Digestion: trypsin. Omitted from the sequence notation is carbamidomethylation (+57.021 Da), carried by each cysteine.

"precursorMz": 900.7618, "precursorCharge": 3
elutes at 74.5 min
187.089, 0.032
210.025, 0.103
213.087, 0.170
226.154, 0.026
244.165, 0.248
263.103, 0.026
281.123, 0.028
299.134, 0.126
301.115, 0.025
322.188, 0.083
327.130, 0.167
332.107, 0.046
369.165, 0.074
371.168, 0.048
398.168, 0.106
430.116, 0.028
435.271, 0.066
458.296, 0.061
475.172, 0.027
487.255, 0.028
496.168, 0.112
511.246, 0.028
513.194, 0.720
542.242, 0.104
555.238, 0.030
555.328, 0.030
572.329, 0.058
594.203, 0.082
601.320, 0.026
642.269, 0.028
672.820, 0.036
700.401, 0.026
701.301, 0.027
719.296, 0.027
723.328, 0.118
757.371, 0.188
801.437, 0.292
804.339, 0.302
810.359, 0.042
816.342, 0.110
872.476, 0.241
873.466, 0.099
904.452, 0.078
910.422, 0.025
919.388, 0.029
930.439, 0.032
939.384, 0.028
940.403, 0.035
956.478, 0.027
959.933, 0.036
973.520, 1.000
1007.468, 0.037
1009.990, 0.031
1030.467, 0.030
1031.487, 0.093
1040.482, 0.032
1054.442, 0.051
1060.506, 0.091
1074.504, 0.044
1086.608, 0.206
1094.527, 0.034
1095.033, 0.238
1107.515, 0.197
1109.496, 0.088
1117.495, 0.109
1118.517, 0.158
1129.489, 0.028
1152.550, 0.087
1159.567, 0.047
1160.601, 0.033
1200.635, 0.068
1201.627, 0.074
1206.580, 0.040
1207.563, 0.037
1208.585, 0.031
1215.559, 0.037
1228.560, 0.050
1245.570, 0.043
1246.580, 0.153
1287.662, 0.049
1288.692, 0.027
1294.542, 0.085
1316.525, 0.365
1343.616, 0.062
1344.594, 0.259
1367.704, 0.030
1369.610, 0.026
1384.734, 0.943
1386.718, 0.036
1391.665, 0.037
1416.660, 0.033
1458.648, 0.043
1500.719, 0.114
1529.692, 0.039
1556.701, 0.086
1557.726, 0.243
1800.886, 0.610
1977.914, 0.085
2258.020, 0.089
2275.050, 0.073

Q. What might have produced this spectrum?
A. PDNADPISEDFDPSNITATQHLFR (90%)

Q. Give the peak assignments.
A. b2 213.087, internal DF 263.103, a3 299.134, internal DNA 301.115, y2 322.188, b3 327.130, internal SED 332.107, b4 398.168, y3 435.271, y8²⁺ 487.255, b5-NH3 496.168, b5 513.194, internal PISED 542.242, y4 572.329, y5 700.401, b7 723.328, y6 801.437, b8 810.359, y7 872.476, y8-NH3 956.478, y8 973.520, b10 1054.442, y9 1086.608, y19²⁺ 1094.527, y10 1200.635, y11 1287.662, b12 1316.525, y12-NH3 1367.704, y12 1384.734, y17 1977.914

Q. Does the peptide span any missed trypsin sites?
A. None present.